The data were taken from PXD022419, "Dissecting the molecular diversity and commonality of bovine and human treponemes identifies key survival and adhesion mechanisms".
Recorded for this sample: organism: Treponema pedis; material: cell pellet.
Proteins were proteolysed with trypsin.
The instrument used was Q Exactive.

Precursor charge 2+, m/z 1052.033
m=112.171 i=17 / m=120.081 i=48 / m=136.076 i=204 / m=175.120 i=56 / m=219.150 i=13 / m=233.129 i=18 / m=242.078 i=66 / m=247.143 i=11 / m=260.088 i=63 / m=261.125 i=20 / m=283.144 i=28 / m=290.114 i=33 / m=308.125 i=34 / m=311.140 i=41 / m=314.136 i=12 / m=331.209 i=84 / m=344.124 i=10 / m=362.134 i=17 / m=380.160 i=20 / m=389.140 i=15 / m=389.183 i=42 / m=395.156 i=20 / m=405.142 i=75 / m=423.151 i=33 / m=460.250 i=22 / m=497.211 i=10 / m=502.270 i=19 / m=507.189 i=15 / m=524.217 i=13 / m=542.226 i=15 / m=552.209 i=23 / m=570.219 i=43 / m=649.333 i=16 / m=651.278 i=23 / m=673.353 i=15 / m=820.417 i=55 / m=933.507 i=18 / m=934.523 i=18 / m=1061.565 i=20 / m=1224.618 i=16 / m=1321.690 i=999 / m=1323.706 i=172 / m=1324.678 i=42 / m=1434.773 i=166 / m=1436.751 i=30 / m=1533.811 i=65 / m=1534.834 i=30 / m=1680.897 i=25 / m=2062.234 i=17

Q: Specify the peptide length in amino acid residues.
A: 18 residues.

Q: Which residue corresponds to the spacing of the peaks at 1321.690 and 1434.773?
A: For a gap of 113.083, the match is leucine or isoleucine (L/I), with residue mass 113.084.

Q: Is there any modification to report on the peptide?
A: No, there is none to report.

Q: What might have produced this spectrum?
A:
1. DGSYFVLPYQLFNVEGVR (confidence 99%)

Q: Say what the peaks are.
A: Imm-F at 120.081, Imm-Y at 136.076, y1 at 175.120, int(FV-CO) at 219.150, int(PY-CO) at 233.129, b3-H2O at 242.078, int(FV) at 247.143, b3 at 260.088, int(PY) at 261.125, int(YF-CO) at 283.144, int(GSY-H2O) at 290.114, int(GSY) at 308.125, int(YF) at 311.140, y3 at 331.209, int(PYQ) at 389.183, a4 at 395.156, b4-H2O at 405.142, b4 at 423.151, y4 at 460.250, a5 at 542.226, b5-H2O at 552.209, b5 at 570.219, int(PYQLF) at 649.333, b6-H2O at 651.278, y6 at 673.353, y7 at 820.417, y8 at 933.507, y9 at 1061.565, y10 at 1224.618, y11 at 1321.690, y12 at 1434.773, y14 at 1680.897

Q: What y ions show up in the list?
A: y1, y3, y4, y6, y7, y8, y9, y10, y11, y12 and y14.

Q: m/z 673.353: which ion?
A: The peak at m/z 673.353 is the ion y6, which here means the last 6 residues (NVEGVR), charge 1+.